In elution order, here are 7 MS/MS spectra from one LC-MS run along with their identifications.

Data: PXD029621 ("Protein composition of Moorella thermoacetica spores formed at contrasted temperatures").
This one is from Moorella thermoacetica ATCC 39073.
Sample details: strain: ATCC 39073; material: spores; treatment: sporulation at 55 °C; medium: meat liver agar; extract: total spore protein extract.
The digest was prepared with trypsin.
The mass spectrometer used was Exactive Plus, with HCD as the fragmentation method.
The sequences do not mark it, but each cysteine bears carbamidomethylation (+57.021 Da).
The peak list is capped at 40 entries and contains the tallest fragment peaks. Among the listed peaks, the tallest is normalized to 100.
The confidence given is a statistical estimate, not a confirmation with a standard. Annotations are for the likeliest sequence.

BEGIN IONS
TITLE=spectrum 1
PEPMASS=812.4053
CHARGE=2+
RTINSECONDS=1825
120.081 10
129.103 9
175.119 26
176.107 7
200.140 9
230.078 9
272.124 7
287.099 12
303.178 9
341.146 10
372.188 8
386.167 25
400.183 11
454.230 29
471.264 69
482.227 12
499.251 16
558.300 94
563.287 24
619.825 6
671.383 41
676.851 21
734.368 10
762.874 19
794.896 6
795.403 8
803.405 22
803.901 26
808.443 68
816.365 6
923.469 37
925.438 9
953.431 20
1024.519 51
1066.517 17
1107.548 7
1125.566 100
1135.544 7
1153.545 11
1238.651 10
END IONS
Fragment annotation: {"175.119": "y1 +R", "303.178": "y3 +GA", "471.264": "y5 +PA", "558.300": "y6 +S", "671.383": "y7 +I", "808.443": "y8 +H", "923.469": "y9 +D", "1024.519": "y10 +T", "1125.566": "y11 +T", "563.287": "y11(2+)", "1238.651": "y12 +I", "619.825": "y12(2+)", "676.851": "y13(2+) +N", "734.368": "y14(2+) +D", "762.874": "y15(2+) +G", "272.124": "b3 +VGD", "386.167": "b4 +N", "499.251": "b5 +I", "953.431": "b9", "1066.517": "b10 +I", "1153.545": "b11 +S", "1107.548": "y11-H2O", "482.227": "b5-NH3", "1135.544": "b11-H2O", "129.103": "a2", "925.438": "a9", "803.405": "p-H2O(2+)", "803.901": "p-NH3(2+)", "230.078": "internal DN", "287.099": "internal GDN", "400.183": "internal GDNI"}
Top candidate: VGDNITTDHISPAGAR (99%)

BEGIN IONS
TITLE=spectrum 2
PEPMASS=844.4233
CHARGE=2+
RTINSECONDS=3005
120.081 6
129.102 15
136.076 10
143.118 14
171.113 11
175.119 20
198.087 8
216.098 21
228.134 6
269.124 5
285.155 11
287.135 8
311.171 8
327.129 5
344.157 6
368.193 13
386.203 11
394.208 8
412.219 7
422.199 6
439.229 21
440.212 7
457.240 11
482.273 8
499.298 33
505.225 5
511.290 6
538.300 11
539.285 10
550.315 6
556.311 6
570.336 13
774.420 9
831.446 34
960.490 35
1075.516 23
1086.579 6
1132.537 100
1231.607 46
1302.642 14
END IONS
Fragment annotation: {"175.119": "y1 +R", "499.298": "y4 +PNL", "570.336": "y5 +A", "774.420": "y7 +GF", "831.446": "y8 +G", "960.490": "y9 +E", "1075.516": "y10 +D", "1132.537": "y11 +G", "1231.607": "y12 +V", "1302.642": "y13 +A", "171.113": "b2 +GL", "285.155": "b3 +N", "386.203": "b4 +T", "457.240": "b5 +A", "556.311": "b6 +V", "482.273": "y4-NH3", "368.193": "b4-H2O", "439.229": "b5-H2O", "440.212": "b5-NH3", "538.300": "b6-H2O", "539.285": "b6-NH3", "143.118": "a2", "198.087": "internal NT-H2O", "216.098": "internal NT", "228.134": "internal LN", "269.124": "internal NTA-H2O", "287.135": "internal NTA", "120.081": "imm(F)"}
Top candidate: GLNTAVGDEGGFAPNLR (99%)

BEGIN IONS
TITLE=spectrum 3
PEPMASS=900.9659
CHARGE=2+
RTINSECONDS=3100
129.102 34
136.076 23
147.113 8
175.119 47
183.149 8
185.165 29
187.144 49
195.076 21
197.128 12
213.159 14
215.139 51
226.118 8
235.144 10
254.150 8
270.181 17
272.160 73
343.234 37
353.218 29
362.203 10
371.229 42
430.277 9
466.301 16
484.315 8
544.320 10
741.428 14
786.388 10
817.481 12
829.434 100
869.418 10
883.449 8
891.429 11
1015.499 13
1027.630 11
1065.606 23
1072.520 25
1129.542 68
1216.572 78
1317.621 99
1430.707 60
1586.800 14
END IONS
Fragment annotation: {"175.119": "y1 +R", "430.277": "y4 +AAI", "544.320": "y5 +N", "829.434": "y8 +PGM", "1015.499": "y10 +DA", "1072.520": "y11 +G", "1129.542": "y12 +G", "1216.572": "y13 +S", "1317.621": "y14 +T", "1430.707": "y15 +L", "1586.800": "y17 +GV", "215.139": "b2 +TI", "272.160": "b3 +G", "371.229": "b4 +V", "484.315": "b5 +L", "197.128": "b2-H2O", "254.150": "b3-H2O", "353.218": "b4-H2O", "466.301": "b5-H2O", "883.449": "b10-H2O", "187.144": "a2", "343.234": "a4", "185.165": "internal VL-CO", "213.159": "internal VL", "226.118": "internal APG", "270.181": "internal IGV"}
Top candidate: TIGVLTSGGDAPGMNAAIR (99%)

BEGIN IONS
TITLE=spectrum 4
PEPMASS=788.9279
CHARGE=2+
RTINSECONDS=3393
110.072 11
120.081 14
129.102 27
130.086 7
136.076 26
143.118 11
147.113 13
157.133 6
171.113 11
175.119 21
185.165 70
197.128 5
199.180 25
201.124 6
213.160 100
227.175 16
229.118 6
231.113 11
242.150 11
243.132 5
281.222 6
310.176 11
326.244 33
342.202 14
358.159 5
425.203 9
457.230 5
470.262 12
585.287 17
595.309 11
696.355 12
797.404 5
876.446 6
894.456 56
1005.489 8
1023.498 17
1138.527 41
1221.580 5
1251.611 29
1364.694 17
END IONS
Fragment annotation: {"147.113": "y1 +K", "310.176": "y2 +Y", "425.203": "y3 +D", "595.309": "y5 +GL", "696.355": "y6 +T", "797.404": "y7 +T", "894.456": "y8 +P", "1023.498": "y9 +E", "1138.527": "y10 +D", "1251.611": "y11 +L", "1364.694": "y12 +I", "213.160": "b2 +VI", "326.244": "b3 +I", "129.102": "y1-H2O", "130.086": "y1-NH3", "876.446": "y8-H2O", "1005.489": "y9-H2O", "185.165": "a2", "143.118": "internal GL-CO", "171.113": "internal GL", "199.180": "internal II-CO", "201.124": "internal LD-CO", "227.175": "internal II", "229.118": "internal LD", "342.202": "internal ILD", "358.159": "internal LDE", "470.262": "internal PTTGL", "585.287": "internal PTTGLD", "136.076": "imm(Y)"}
Top candidate: VIILDEPTTGLDYK (99%)

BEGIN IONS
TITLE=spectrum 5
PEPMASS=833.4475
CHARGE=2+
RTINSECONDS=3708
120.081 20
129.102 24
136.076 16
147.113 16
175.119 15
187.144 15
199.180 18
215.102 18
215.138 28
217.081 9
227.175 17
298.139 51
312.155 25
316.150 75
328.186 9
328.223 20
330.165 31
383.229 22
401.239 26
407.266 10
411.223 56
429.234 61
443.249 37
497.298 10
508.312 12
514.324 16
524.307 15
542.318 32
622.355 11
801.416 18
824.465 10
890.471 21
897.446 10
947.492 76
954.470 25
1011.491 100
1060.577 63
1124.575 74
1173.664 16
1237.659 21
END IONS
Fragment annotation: {"147.113": "y1 +K", "407.266": "y3 +FL", "508.312": "y4 +T", "622.355": "y5 +N", "897.446": "y8 +GM(+15.99)A", "954.470": "y9 +G", "1011.491": "y10 +G", "1124.575": "y11 +I", "1237.659": "y12 +I", "215.102": "b2 +VD", "316.150": "b3 +T", "429.234": "b4 +L", "542.318": "b5 +I", "129.102": "y1-H2O", "890.471": "y9-CH4SO", "947.492": "y10-CH4SO", "1060.577": "y11-CH4SO", "1173.664": "y12-CH4SO", "298.139": "b3-H2O", "411.223": "b4-H2O", "524.307": "b5-H2O", "401.239": "a4", "514.324": "a5", "187.144": "internal TL-CO", "199.180": "internal LI-CO", "215.138": "internal TL", "217.081": "internal DT", "227.175": "internal LI", "312.155": "internal DTL-H2O", "328.223": "internal TLI", "330.165": "internal DTL", "443.249": "internal DTLI", "120.081": "imm(F)"}
Top candidate: VDTLIIGGGM(+15.99)ANTFLK (99%)

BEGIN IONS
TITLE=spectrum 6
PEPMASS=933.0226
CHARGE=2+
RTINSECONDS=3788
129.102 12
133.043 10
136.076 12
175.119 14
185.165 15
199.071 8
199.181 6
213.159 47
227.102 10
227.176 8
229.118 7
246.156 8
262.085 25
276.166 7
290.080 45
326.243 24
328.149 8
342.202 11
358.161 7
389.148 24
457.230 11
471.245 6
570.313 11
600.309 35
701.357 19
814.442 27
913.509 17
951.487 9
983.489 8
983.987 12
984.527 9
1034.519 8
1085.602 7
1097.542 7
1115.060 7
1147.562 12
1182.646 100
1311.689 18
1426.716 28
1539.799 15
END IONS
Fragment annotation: {"175.119": "y1 +R", "246.156": "y2 +A", "600.309": "y5 +PQE", "701.357": "y6 +T", "814.442": "y7 +L", "913.509": "y8 +V", "1085.602": "y10 +TA", "1182.646": "y11 +P", "1311.689": "y12 +E", "1426.716": "y13 +D", "1539.799": "y14 +L", "213.159": "b2 +VL", "326.243": "b3 +I", "185.165": "a2", "199.181": "internal LI-CO", "227.102": "internal EP", "227.176": "internal LI", "229.118": "internal LD", "328.149": "internal EPT", "342.202": "internal ILD", "358.161": "internal LDE", "471.245": "internal ILDE"}
Top candidate: VLILDEPTAVLTPQEAR (99%)

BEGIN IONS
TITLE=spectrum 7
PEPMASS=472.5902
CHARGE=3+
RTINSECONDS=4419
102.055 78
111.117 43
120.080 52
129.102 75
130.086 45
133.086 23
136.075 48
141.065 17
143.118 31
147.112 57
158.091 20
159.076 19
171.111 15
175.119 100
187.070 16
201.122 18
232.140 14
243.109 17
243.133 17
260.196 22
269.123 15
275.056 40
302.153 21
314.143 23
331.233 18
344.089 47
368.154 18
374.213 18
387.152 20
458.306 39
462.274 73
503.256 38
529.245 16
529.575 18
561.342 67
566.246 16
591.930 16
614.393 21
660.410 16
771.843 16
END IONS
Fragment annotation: {"147.112": "y1 +K", "260.196": "y2 +L", "331.233": "y3 +A", "462.274": "y4 +M", "561.342": "y5 +V", "660.410": "y6 +V", "243.109": "b3 +AGN", "314.143": "b4 +A", "129.102": "y1-H2O", "130.086": "y1-NH3", "368.154": "b5-NH3", "302.153": "internal VMA", "102.055": "imm(E)"}
Top candidate: AGNAALEEVVMALK (99%)